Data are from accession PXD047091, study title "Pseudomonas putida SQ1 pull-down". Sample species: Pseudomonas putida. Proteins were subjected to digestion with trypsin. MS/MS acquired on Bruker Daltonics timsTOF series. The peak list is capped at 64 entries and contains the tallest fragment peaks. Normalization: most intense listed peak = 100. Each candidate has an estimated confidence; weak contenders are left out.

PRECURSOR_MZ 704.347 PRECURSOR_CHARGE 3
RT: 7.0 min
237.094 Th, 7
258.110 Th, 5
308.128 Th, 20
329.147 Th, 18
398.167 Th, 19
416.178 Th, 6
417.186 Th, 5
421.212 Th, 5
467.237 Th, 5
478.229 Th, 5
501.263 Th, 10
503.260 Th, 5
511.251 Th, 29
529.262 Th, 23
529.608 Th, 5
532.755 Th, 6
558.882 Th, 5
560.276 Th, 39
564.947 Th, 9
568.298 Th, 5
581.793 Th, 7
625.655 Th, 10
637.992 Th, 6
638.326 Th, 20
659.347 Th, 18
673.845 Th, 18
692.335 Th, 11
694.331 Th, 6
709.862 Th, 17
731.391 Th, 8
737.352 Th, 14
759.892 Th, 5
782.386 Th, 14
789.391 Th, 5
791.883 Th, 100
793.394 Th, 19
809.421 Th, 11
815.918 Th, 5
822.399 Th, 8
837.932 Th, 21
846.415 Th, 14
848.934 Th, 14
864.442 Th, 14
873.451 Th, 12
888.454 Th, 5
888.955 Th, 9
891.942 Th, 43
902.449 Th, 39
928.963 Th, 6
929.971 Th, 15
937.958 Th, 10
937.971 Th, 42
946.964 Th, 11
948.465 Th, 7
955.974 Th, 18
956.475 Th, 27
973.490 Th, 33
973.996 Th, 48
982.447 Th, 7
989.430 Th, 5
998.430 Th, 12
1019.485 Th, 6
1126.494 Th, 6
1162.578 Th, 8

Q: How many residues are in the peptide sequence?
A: Residue count: 20.

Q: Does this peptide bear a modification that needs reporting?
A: Yes (oxidation on M20).

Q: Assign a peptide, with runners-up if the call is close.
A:
1) AEQSLPVFIHSHDTAGLAAM[Oxidation] (very high)

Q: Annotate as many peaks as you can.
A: {"y2 +AM[Oxidation]": 237.094, "y3 +A": 308.128, "y4 +L": 421.212, "y5 +G": 478.229, "y10": 989.430, "y11 +H": 1126.494, "y15²⁺": 791.883, "y17²⁺ +SL": 891.942, "y18²⁺ +Q": 955.974, "b3 +AEQ": 329.147, "b4 +S": 416.178, "b5 +L": 529.262, "b12²⁺": 673.845, "b17²⁺": 902.449, "b18²⁺ +A": 937.971, "b19²⁺ +A": 973.490, "y15-CH4SO²⁺": 759.892, "y18-H2O²⁺": 946.964, "b4-H2O": 398.167, "b5-H2O": 511.251, "b18-H2O²⁺": 928.963, "a5": 501.263, "int EQ": 258.110, "y18²⁺ 13C": 956.475, "b19²⁺ 13C": 973.996}

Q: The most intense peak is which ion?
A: The peak at m/z 791.883 belongs to y15²⁺, i.e. the last 15 residues (PVFIHSHDTAGLAAM), charge 2+.

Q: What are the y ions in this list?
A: y2, y3, y4, y5, y10, y11, y15, y17 and y18.

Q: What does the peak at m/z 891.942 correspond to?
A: The annotation at m/z 891.942 is y17²⁺, which stands for the last 17 residues (SLPVFIHSHDTAGLAAM), charge 2+.